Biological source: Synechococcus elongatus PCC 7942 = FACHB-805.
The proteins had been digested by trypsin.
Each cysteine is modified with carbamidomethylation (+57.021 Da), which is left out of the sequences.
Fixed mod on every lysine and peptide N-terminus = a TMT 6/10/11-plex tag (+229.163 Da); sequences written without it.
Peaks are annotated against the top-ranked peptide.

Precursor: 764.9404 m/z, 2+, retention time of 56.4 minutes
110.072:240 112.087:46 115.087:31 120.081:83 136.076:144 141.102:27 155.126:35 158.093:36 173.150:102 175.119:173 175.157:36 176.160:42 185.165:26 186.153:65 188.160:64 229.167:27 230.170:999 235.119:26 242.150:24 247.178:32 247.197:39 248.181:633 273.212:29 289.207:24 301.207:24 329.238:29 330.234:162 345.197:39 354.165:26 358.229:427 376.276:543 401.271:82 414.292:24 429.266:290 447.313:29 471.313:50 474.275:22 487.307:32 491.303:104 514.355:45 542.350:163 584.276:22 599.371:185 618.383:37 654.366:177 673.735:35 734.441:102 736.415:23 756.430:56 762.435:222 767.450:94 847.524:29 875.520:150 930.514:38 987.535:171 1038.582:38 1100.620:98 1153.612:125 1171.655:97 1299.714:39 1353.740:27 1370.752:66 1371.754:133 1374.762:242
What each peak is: {"376.276": "y1 +K", "491.303": "y2 +D", "654.366": "y3 +Y", "767.450": "y4 +I", "930.514": "y5 +Y", "987.535": "y6 +G", "1100.620": "y7 +L", "1171.655": "y8 +A", "358.229": "b1 +Q", "429.266": "b2 +A", "542.350": "b3 +L", "599.371": "b4 +G", "762.435": "b5 +Y", "875.520": "b6 +I", "1038.582": "b7 +Y", "1153.612": "b8 +D", "474.275": "y2-NH3", "330.234": "a1", "401.271": "a2", "514.355": "a3", "734.441": "a5", "847.524": "a6", "756.430": "p-NH3²⁺", "242.150": "internal-ALG", "136.076": "immonium Y", "230.170": "cleaved tag"}
Candidate peptides:
- QALGYIYDK - high, 99%
Mods: only the fixed ones
Calculated monoisotopic mass: 1527.8703 Da
Error: -2.6 ppm
Share of listed intensity explained: 63%
Bonds covered: 8 of 8
Protein: Large ribosomal subunit protein bL17 (rplQ, Q31L31)
Protein positions: 65-73
Neutral mass: 1527.866 Da
Residues whose order the peaks leave open: none